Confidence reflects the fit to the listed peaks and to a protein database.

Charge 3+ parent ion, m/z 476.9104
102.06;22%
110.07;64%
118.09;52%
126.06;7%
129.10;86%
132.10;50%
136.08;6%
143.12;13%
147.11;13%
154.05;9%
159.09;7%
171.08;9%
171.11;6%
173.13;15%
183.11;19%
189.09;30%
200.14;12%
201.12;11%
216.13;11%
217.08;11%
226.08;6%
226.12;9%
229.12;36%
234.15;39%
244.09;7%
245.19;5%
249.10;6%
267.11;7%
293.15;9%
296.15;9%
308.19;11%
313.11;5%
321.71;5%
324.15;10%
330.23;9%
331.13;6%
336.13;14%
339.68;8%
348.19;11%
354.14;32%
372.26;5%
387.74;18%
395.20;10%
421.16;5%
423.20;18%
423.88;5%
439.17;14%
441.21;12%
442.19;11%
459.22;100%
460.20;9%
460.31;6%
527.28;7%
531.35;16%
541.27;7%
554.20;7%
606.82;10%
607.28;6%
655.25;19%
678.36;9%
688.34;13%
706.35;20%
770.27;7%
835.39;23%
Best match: SEHWDDKAKSLL
Chance of being right: 0.99
Calculated mass: 1427.7045 Da
Precursor mass error: +3.4 ppm
Share of listed intensity explained: 33%
Protein's organism: Homo sapiens
Fragment assignments:
102.06	imm E
110.07	imm H
132.10	y_1
159.09	imm W
189.09	a_2
217.08	b_2
245.19	y_2
321.71	y_6-NH3++
330.23	y_6++
336.13	b_3-H2O
354.14	b_3
387.74	y_7++
439.17	int(HWD)
460.31	y_4
531.35	y_5
554.20	int(HWDD)
606.82	y_10++
655.25	b_5
770.27	b_6

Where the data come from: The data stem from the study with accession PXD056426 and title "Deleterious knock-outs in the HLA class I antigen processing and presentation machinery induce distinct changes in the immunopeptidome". Species sampled: Homo sapiens. Experimental condition: strain: HAP1; material: cultured cells; extract: HLA class I immunopeptides (W6/32 immunoprecipitation). Digestion enzyme: none used. Spectra were recorded on Q Exactive HF using HCD fragmentation.